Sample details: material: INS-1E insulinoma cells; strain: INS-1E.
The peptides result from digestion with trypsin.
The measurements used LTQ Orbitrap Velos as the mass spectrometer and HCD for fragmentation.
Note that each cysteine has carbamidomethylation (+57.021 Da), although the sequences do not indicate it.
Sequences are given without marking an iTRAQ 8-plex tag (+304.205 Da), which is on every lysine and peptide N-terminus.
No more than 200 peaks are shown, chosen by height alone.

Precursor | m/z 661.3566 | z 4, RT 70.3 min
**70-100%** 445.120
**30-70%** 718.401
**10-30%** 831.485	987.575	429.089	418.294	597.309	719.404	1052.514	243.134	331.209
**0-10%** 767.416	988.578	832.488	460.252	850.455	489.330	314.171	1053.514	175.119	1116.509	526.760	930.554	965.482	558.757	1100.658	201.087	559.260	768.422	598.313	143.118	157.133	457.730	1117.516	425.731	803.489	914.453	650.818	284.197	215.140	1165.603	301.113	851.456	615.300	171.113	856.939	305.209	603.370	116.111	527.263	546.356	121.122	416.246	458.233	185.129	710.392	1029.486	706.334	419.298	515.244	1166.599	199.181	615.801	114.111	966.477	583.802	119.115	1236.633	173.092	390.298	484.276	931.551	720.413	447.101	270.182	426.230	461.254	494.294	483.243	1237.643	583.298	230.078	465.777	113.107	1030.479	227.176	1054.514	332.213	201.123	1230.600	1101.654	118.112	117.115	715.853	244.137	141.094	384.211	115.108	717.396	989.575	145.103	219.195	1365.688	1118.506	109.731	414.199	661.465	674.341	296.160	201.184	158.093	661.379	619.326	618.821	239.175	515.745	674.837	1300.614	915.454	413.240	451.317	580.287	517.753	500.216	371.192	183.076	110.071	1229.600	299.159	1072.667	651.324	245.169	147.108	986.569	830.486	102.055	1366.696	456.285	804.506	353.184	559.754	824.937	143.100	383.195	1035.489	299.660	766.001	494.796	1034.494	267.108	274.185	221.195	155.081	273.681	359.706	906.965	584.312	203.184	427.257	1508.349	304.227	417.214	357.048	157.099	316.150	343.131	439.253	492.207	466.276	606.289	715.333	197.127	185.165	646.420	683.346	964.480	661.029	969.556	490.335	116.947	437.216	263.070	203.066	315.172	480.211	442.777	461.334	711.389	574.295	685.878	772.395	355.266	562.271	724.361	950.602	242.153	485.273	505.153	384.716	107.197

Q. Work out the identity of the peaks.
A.
175.119: y1
274.185: y2
331.209: y3
460.252: y4
597.309: y5
299.159: y5++
710.392: y6
767.416: y7
384.211: y7++
914.453: y8
457.730: y8++
1029.486: y9
515.244: y9++
1116.509: y10
558.757: y10++
1229.600: y11
615.300: y11++
1300.614: y12
650.818: y12++
715.333: y13++
856.939: y16++
418.294: b1
489.330: b2
546.356: b3
603.370: b4
718.401: b5
831.485: b6
930.554: b7
987.575: b8
1100.658: b9
158.093: y1-NH3
580.287: y5-NH3
850.455: y8-CH4SO
425.731: y8-CH4SO++
965.482: y9-CH4SO
483.243: y9-CH4SO++
1052.514: y10-CH4SO
526.760: y10-CH4SO++
1165.603: y11-CH4SO
583.298: y11-CH4SO++
606.289: y11-H2O++
1236.633: y12-CH4SO
618.821: y12-CH4SO++
1365.688: y13-CH4SO
683.346: y13-CH4SO++
706.334: y13-H2O++
824.937: y16-CH4SO++
969.556: b8-H2O
390.298: a1
461.334: a2
803.489: a6
1072.667: a9
143.118: GL-CO internal
157.099: VG internal
157.133: AL-CO internal
171.113: GL internal
173.092: EA-CO internal
183.076: EA-H2O internal
185.129: AL internal
199.181: LL-CO internal
201.087: EA internal
201.123: LS internal
203.066: SD internal
215.140: LE-CO internal
227.176: LL internal
230.078: GGD internal
243.134: LE internal
263.070: DM(+15.99) internal
267.108: HE internal
270.182: LVG internal
284.197: GLL internal
296.160: LEA-H2O internal
301.113: AGGD internal
314.171: LEA internal
316.150: LSD internal
413.240: GLLE internal
427.257: LLEA internal
437.216: GLHE internal
102.055: immonium E
110.071: immonium H
305.209: tag ion
113.107: reporter ion
114.111: reporter ion
115.108: reporter ion
116.111: reporter ion
117.115: reporter ion
118.112: reporter ion
119.115: reporter ion
121.122: reporter ion
244.137: LE internal 13C
315.172: LEA internal 13C
332.213: y3 13C
384.716: y7++ 13C
419.298: b1 13C
426.230: y8-CH4SO++ 13C
458.233: y8++ 13C
461.254: y4 13C
490.335: b2 13C
515.745: y9++ 13C
527.263: y10-CH4SO++ 13C
559.260: y10++ 13C
559.754: y10++ 13C2
583.802: y11-CH4SO++ 13C
584.312: y11-CH4SO++ 13C2
598.313: y5 13C
615.801: y11++ 13C
619.326: y12-CH4SO++ 13C
651.324: y12++ 13C
711.389: y6 13C
719.404: b5 13C
720.413: b5 13C2
768.422: y7 13C
832.488: b6 13C
851.456: y8-CH4SO 13C
915.454: y8 13C
931.551: b7 13C
966.477: y9-CH4SO 13C
988.578: b8 13C
989.575: b8 13C2
1030.479: y9 13C
1053.514: y10-CH4SO 13C
1054.514: y10-CH4SO 13C2
1101.654: b9 13C
1117.516: y10 13C
1118.506: y10 13C2
1166.599: y11-CH4SO 13C
1230.600: y11 13C
1237.643: y12-CH4SO 13C
1366.696: y13-CH4SO 13C

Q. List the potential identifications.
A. LAGGDLVGLLEALSDM(+15.99)GLHEGVR (99%)